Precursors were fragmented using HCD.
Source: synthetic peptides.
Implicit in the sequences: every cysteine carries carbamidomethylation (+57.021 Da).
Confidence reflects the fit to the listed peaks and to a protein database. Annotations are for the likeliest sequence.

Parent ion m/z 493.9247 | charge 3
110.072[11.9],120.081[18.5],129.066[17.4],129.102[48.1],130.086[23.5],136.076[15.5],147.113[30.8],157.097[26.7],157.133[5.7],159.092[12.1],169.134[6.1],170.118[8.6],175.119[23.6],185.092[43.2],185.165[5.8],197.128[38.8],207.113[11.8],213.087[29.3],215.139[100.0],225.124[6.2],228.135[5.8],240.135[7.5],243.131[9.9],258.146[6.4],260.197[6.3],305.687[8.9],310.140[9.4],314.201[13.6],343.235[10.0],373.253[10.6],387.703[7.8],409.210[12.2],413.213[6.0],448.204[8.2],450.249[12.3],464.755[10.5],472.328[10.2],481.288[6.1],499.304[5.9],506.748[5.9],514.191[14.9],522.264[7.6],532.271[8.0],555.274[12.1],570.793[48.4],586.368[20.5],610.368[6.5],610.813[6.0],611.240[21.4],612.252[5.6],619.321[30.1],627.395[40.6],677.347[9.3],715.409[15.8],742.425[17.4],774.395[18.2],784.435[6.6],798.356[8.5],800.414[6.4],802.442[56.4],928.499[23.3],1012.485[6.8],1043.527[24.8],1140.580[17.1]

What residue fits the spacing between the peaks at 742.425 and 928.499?
The gap comes to 186.074. The residue that fits is tryptophan (W), residue mass 186.079.

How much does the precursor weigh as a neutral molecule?
Taking the proton mass 1.00728 off the m/z and then multiplying by 3 gives 1478.752 Da.

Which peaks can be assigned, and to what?
129.102: y1-H2O
130.086: y1-NH3
147.113: y1
159.092: imm. W
169.134: internal-PV-CO
185.092: internal-PD-CO
197.128: internal-PV
213.087: internal-PD
215.139: a2
225.124: b2-H2O
243.131: b2
305.687: y5-NH3^2
310.140: internal-PPD
314.201: y5^2
343.235: y3
413.213: y10^3
464.755: y7^2
481.288: internal-QRPV
514.191: internal-PDWD
522.264: y8^2
570.793: y9^2
610.368: y5-NH3
610.813: y10-NH3^2
619.321: y10^2
627.395: y5
742.425: y6
798.356: internal-PDWDQR
928.499: y7
1043.527: y8
1140.580: y9

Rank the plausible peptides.
EIPPDWDQRPVK - firm, 99%